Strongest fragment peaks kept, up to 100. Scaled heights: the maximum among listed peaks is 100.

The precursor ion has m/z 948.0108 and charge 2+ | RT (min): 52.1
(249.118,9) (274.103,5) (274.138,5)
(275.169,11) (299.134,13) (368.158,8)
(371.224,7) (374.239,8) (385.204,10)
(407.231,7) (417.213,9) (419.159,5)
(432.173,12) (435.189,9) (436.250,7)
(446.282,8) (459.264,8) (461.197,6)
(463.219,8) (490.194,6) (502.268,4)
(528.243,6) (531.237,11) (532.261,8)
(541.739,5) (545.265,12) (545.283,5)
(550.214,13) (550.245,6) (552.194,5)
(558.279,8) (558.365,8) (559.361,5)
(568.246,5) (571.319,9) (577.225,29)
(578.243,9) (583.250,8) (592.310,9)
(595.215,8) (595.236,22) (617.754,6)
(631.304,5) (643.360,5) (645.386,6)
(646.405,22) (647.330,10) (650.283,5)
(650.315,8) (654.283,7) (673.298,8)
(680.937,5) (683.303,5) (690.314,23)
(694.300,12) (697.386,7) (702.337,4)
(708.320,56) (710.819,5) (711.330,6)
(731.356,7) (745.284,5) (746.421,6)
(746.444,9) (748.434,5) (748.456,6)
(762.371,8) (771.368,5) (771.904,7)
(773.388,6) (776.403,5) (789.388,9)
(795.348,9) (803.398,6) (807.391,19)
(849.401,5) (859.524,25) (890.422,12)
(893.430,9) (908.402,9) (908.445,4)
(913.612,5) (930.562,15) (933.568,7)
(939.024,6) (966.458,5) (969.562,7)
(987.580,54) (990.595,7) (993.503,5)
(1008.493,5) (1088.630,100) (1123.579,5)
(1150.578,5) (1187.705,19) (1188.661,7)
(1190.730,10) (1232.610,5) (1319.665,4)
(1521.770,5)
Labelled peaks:
y3: 275.17
y4: 374.24
y6: 558.37
y7: 645.39
y8: 746.44
y9: 859.52
y10: 930.56
y11: 987.58
y12: 1088.63
y13: 1187.71
b5: 432.17
b6: 595.24
b7: 708.32
b8: 807.39
b9: 908.45
b16: 1521.77
y11-H2O: 969.56
b4-H2O: 299.13
b6-H2O: 577.23
b7-H2O: 690.31
b8-H2O: 789.39
b9-H2O: 890.42
b13-H2O: 1232.61
b14-H2O: 1319.67
int(SAD): 274.10
int(ADYL): 463.22
Suggested sequence: SASADYLVTGAITSLAVGAK
Estimated confidence: near certain, 99%
Mods: none
Calculated mass: 1894.0048 Da
Error: +1.2 ppm
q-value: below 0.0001
Stretches of unproven order: S1-D5, L15-A16, G18-K20

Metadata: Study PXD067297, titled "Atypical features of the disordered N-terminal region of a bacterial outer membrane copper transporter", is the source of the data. Biological source: Caulobacter vibrioides NA1000. Sample details: strain: NA1000; medium: PYE. The digest was prepared with trypsin. Instrument: timsTOF Pro.